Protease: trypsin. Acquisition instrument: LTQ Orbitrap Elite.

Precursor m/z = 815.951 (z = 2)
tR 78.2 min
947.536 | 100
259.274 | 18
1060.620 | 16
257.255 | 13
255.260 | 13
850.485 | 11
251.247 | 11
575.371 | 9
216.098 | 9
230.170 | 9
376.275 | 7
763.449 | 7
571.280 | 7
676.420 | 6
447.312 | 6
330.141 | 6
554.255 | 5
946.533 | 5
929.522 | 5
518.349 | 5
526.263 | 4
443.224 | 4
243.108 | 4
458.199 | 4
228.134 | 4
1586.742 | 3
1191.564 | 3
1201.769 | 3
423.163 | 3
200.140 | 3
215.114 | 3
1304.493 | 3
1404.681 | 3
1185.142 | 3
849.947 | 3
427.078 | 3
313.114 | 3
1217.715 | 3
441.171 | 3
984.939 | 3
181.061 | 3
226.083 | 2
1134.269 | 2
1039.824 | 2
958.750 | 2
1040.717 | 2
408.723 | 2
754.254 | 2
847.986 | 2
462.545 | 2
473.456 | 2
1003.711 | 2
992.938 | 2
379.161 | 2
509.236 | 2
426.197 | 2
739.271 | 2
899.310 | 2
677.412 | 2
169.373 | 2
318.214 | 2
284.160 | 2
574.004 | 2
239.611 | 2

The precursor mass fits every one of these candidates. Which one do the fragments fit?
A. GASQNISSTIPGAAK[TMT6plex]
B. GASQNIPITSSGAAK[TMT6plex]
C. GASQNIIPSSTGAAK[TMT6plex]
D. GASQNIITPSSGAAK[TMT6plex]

GASQNIIPSSTGAAK[TMT6plex] (C). b and y ions with a match: 8 for A, 9 for B, 12 for C and 9 for D.

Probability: 95%
Labelled peaks: 376.275 is y1 | 447.312 is y2 | 518.349 is y3 | 575.371 is y4 | 676.420 is y5 | 763.449 is y6 | 850.485 is y7 | 947.536 is y8 | 1060.620 is y9 | 216.098 is b3 | 458.199 is b5 | 571.280 is b6 | 929.522 is y8-18 | 441.171 is b5-17 | 554.255 is b6-17 | 200.140 is int NI-28 | 215.114 is int QN-28 | 228.134 is int NI | 243.108 is int QN | 330.141 is int SQN | 443.224 is int SQNI | 230.170 is tag ion